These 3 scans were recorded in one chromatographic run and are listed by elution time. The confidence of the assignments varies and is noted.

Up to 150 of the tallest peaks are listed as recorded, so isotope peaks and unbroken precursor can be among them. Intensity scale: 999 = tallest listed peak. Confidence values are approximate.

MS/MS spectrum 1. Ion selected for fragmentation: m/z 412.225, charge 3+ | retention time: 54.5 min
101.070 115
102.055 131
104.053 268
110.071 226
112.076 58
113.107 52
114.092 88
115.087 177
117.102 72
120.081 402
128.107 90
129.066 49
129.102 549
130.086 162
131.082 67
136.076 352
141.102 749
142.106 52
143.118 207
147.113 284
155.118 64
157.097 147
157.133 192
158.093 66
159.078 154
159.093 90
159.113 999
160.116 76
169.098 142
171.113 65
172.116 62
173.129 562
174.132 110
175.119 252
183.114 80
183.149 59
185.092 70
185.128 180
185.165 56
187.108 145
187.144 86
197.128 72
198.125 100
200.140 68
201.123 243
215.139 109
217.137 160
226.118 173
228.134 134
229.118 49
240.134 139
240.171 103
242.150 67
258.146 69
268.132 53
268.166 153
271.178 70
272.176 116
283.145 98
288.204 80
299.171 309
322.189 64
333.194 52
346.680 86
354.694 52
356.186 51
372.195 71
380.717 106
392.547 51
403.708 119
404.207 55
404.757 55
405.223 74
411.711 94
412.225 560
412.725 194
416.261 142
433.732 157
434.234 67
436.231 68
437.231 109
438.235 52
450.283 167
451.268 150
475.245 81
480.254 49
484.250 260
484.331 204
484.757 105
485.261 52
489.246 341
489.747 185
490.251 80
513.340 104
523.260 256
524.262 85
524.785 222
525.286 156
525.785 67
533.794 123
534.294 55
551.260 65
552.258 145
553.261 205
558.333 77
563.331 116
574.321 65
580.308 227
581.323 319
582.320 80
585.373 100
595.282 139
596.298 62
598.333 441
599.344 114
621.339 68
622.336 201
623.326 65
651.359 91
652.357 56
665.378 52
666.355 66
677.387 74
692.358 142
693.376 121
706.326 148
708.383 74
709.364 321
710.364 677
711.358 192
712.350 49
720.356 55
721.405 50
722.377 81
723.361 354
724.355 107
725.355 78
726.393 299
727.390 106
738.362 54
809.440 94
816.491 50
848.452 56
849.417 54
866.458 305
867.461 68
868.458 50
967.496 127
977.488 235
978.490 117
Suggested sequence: S(-h2o)VVTGVEMFRK, probability 0.55; alternatively SVVT(-h2o)GVEMFRK, probability 0.25
These differ only in where the modification sits.
Annotation under the best match:
m/z 147.113: y1
m/z 450.283: y3
m/z 581.323: y4
m/z 710.364: y5
m/z 809.440: y6
m/z 405.223: y6++
m/z 866.458: y7
m/z 433.732: y7++
m/z 967.496: y8
m/z 484.250: y8++
m/z 533.794: y9++
m/z 169.098: b2
m/z 268.166: b3
m/z 129.102: y1-H2O
m/z 130.086: y1-NH3
m/z 692.358: y5-H2O
m/z 346.680: y5-H2O++
m/z 848.452: y7-H2O
m/z 475.245: y8-H2O++
m/z 524.785: y9-H2O++
m/z 574.321: y10-H2O++
m/z 141.102: a2
m/z 240.171: a3
m/z 412.225: precursor+++
m/z 240.134: internal VTG-H2O
m/z 258.146: internal VTG
m/z 102.055: immonium E
m/z 104.053: immonium M
m/z 120.081: immonium F
m/z 142.106: a2 isotope
m/z 434.234: y7++ isotope
m/z 525.286: y9-H2O++ isotope
m/z 525.785: y9-H2O++ 2nd isotope
m/z 534.294: y9++ isotope
m/z 867.461: y7 isotope
m/z 868.458: y7 2nd isotope

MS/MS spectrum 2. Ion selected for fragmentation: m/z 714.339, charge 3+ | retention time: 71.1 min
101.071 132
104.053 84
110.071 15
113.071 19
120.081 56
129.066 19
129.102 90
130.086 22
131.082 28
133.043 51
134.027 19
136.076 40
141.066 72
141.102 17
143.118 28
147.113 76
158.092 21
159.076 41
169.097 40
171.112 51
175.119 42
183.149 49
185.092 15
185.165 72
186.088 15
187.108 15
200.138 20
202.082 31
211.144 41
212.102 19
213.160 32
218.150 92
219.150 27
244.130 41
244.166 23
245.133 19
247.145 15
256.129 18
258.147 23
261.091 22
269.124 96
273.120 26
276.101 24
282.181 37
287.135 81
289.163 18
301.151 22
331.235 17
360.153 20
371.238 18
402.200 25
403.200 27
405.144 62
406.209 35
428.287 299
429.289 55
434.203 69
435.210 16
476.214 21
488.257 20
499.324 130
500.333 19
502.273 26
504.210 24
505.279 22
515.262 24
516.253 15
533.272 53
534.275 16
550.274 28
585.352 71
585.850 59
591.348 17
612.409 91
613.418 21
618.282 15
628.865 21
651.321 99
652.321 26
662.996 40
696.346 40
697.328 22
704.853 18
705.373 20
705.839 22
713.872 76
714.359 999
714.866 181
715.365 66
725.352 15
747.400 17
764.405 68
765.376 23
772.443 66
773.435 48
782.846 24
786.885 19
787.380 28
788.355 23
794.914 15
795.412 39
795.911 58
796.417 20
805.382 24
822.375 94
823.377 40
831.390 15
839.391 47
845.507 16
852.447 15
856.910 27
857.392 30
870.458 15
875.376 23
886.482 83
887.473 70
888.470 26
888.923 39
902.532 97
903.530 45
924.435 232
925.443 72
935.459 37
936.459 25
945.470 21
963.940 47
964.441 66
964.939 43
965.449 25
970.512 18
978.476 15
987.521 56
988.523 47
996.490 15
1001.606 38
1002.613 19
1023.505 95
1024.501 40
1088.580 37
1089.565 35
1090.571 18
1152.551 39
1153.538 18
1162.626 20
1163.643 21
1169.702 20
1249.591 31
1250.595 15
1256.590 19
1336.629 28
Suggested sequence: GTQFVSNASC(cam)TTN(deam)C(cam)LAPIAK, probability 0.45; alternatively GTQFVSNASC(cam)TTNC(cam)LAPIAK via the M+1 peak, probability 0.05
Deamidation and a 13C precursor both add about 1 Da.
Annotation under the best match:
m/z 147.113: y1
m/z 218.150: y2
m/z 331.235: y3
m/z 428.287: y4
m/z 499.324: y5
m/z 612.409: y6
m/z 772.443: y7
m/z 887.473: y8
m/z 1089.565: y10
m/z 1249.591: y11
m/z 1336.629: y12
m/z 159.076: b2
m/z 287.135: b3
m/z 434.203: b4
m/z 533.272: b5
m/z 805.382: b8
m/z 129.102: y1-H2O
m/z 130.086: y1-NH3
m/z 200.138: y2-H2O
m/z 141.066: b2-H2O
m/z 269.124: b3-H2O
m/z 515.262: b5-H2O
m/z 787.380: b8-H2O
m/z 788.355: b8-NH3
m/z 131.082: a2
m/z 406.209: a4
m/z 505.279: a5
m/z 273.120: internal SNA
m/z 282.181: internal LAP
m/z 301.151: internal VSN
m/z 360.153: internal SNAS
m/z 101.071: immonium Q
m/z 120.081: immonium F
m/z 133.043: immonium C(cam)
m/z 429.289: y4 isotope
m/z 435.210: b4 isotope
m/z 534.275: b5 isotope
m/z 888.470: y8 isotope
m/z 1090.571: y10 isotope
m/z 1250.595: y11 isotope

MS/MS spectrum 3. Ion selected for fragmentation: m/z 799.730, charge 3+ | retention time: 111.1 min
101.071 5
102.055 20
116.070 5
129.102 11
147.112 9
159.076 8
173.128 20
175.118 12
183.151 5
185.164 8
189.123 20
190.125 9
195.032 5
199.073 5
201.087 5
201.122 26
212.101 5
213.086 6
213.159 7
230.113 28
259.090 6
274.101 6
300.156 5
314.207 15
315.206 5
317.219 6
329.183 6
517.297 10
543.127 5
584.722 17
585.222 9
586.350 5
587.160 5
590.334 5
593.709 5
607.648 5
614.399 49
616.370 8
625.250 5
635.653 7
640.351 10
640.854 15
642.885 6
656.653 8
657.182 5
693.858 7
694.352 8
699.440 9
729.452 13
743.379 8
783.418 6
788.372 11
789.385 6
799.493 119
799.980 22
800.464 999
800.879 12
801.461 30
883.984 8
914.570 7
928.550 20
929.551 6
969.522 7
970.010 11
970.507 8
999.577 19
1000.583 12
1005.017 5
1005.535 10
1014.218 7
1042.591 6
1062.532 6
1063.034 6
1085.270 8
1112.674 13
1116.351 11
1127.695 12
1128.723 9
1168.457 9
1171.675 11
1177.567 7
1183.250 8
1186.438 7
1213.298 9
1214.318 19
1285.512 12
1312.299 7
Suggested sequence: TGDDAGDGTTTATVLAQAIVAEGLK + a sodium ion in place of a proton (+21.982 Da) (site open), probability 0.90
Annotation:
m/z 147.112: y1
m/z 317.219: y3
m/z 517.297: y5
m/z 616.370: y6
m/z 729.452: y7
m/z 928.550: y9
m/z 999.577: y10
m/z 1112.674: y11
m/z 969.522: y20++
m/z 1005.017: y21++
m/z 1062.532: y22++
m/z 159.076: b2
m/z 274.101: b3
m/z 1186.438: b13
m/z 1285.512: b14
m/z 129.102: y1-H2O
m/z 1168.457: b13-H2O
m/z 300.156: internal VAE
m/z 314.207: internal TVL
m/z 101.071: immonium Q
m/z 102.055: immonium E
m/z 929.551: y9 isotope
m/z 1000.583: y10 isotope
m/z 1063.034: y22++ isotope

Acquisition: Digestion protease: trypsin. Which instrument and fragmentation? Orbitrap Exploris 480 and HCD.